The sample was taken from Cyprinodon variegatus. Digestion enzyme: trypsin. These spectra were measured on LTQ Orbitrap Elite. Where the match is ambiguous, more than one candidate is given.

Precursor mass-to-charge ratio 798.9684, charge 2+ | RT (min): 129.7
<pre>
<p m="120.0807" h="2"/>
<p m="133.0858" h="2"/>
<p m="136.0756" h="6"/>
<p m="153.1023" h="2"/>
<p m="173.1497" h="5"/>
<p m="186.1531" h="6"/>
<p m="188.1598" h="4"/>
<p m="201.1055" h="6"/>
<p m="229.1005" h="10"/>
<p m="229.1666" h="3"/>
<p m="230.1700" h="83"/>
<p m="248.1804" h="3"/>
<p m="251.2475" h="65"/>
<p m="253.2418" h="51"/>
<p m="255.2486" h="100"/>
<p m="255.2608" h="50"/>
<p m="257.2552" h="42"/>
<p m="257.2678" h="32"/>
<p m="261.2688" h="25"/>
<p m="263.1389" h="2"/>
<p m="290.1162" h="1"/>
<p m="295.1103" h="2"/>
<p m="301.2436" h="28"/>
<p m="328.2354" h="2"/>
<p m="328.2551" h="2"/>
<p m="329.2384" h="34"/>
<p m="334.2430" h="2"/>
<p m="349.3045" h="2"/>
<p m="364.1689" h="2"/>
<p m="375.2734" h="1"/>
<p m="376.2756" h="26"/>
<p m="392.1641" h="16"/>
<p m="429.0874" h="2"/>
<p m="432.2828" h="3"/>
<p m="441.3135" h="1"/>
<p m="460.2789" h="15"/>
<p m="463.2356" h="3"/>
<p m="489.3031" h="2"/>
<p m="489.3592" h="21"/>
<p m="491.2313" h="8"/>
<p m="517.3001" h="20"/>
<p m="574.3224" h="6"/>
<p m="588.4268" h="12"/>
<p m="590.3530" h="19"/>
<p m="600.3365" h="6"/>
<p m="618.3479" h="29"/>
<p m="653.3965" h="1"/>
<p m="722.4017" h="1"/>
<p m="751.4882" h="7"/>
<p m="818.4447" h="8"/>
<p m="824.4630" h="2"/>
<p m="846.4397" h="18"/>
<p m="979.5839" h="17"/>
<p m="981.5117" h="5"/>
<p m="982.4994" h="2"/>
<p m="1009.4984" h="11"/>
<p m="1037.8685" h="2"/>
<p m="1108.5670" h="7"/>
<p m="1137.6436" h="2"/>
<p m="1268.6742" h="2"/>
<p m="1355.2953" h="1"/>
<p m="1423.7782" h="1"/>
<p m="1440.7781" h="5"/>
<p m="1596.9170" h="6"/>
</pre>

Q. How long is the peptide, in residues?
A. A total of 10 residues.

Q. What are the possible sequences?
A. (+229.16)-VMGTPMYVIK(+229.16)
Estimated confidence: high

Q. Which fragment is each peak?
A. 376.2756 (y1), 489.3592 (y2), 588.4268 (y3), 751.4882 (y4), 979.5839 (y6), 1137.6436 (y8), 329.2384 (b1), 460.2789 (b2), 517.3001 (b3), 618.3479 (b4), 846.4397 (b6), 1009.4984 (b7), 1108.5670 (b8), 600.3365 (b4-H2O), 301.2436 (a1), 432.2828 (a2), 489.3031 (a3), 590.3530 (a4), 818.4447 (a6), 981.5117 (a7), 1596.9170 (precursor), 290.1162 (int MGT), 392.1641 (int PMY), 491.2313 (int PMYV), 136.0756 (imm. Y), 230.1700 (intact tag)

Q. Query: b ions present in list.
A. b1, b2, b3, b4, b6, b7 and b8.

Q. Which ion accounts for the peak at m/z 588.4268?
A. The signal at m/z 588.4268 corresponds to y3, namely the last 3 residues (VIK), charge 1+.

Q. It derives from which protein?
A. Eukaryotic translation elongation factor 2 (A0A3Q2CGI9), residues 781 to 790 (shared; other genes: 1).